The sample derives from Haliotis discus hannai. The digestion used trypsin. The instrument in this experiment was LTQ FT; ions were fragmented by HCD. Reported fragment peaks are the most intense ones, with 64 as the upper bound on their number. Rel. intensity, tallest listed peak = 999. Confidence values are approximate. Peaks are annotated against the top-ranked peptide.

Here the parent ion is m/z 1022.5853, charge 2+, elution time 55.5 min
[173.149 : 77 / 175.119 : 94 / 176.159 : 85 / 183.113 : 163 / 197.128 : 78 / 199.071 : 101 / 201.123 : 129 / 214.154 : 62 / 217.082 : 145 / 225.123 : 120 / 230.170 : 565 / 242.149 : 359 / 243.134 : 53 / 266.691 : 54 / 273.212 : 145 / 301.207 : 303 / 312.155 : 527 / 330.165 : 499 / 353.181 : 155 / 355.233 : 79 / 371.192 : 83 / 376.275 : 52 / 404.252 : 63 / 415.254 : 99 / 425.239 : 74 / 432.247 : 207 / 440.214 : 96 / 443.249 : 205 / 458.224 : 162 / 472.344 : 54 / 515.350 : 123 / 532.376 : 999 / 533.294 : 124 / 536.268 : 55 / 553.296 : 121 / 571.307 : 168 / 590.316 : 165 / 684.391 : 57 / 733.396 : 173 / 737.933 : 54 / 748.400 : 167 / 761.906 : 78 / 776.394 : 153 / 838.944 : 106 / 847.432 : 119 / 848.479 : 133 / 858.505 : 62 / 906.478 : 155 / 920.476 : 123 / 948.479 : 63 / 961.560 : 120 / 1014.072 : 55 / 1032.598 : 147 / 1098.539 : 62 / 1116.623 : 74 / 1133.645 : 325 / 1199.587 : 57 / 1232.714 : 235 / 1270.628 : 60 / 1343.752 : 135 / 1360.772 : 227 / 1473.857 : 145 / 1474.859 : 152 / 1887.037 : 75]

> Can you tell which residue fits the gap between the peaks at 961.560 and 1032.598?
For a gap of 71.038, the match is alanine (A), with residue mass 71.037.

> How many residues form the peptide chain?
Residue count: 16.

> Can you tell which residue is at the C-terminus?
R, that is, arginine.

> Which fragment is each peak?
175.119 (y1), 183.113 (b2-H2O), 199.071 (internal-SE-H2O), 201.123 (b2), 214.154 (internal-LQ-CO), 217.082 (internal-SE), 225.123 (internal-EL-H2O), 230.170 (cleaved tag), 242.149 (internal-LQ), 243.134 (internal-EL), 312.155 (b3-H2O), 330.165 (b3), 353.181 (internal-ELQ-H2O), 355.233 (internal-LQI), 371.192 (internal-ELQ), 415.254 (a4), 425.239 (b4-H2O), 443.249 (b4), 458.224 (internal-SELQ), 515.350 (y2-NH3), 532.376 (y2), 553.296 (b5-H2O), 571.307 (b5), 684.391 (b6), 848.479 (y5), 961.560 (y6), 1014.072 (p-NH3(2+)), 1032.598 (y7), 1116.623 (y8-NH3), 1133.645 (y8), 1232.714 (y9), 1343.752 (y10-NH3), 1360.772 (y10), 1473.857 (y11), 1474.859 (y11+i)

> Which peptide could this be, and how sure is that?
LSELQIQVTALSNDK(+229.16)R (99%)

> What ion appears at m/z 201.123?
At m/z 201.123: b2, corresponding to the first 2 residues (LS), charge 1+.

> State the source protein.
Paramyosin (A0A286QYA2), residues 636 to 651.

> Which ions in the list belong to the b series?
b2, b3, b4, b5 and b6.